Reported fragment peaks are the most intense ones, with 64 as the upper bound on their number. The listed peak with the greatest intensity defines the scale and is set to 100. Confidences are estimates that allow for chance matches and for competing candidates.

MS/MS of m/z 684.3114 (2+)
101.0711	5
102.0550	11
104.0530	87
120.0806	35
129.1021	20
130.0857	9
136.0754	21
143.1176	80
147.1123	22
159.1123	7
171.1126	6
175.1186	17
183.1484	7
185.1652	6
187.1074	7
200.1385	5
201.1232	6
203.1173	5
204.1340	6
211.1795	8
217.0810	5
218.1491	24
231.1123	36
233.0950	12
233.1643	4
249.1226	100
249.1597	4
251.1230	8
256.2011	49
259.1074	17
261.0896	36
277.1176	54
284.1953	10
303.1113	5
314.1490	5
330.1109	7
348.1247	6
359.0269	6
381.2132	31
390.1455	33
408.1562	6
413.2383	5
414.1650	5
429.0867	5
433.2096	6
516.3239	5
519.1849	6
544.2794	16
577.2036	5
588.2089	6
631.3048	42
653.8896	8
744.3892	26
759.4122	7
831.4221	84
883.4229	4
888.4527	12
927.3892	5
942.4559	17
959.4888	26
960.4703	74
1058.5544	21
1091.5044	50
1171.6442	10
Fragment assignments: y1 147.1123; y2 218.1491; y3 381.2132; y4 544.2794; y5 631.3048; y6 744.3892; y7 831.4221; y8 960.4703; y9 1091.5044; b2 277.1176; b3 408.1562; y1-H2O 129.1021; y1-NH3 130.0857; y2-H2O 200.1385; y2-NH3 201.1232; y8-H2O 942.4559; b2-H2O 259.1074; b3-H2O 390.1455; b4-H2O 519.1849; a1 102.0550; a2 249.1226; int ES 217.0810; int ME-CO 233.0950; int ME 261.0896; int SYY 414.1650; immonium M 104.0530; immonium F 120.0806; immonium Y 136.0754
Proposed peptide: EFMESLSYYAK, probability 0.99
Mods: none; Elemental formula: C63H90N12O20S; Monoisotopic mass: 1366.6115 Da; Precursor error: -2.4 ppm; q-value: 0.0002; Observed mass: 1366.608 Da; Residues whose order the peaks leave open: E1-F2

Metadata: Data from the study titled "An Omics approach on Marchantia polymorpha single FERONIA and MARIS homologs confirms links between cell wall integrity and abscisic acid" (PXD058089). Sample: Marchantia polymorpha. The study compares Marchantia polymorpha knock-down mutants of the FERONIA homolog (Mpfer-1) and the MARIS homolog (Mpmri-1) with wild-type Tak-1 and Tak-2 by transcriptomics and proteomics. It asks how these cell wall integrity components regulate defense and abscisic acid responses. Sample conditions: run type: fraction series; material: thallus with rhizoids; pooled conditions: Tak-1, Tak-2, Mpfer-1, Mpmri-1; extract: strong cation exchange fractionation; fraction: SCX fraction 7. The peptides result from digestion with trypsin. Which instrument and fragmentation? Q Exactive Plus and HCD.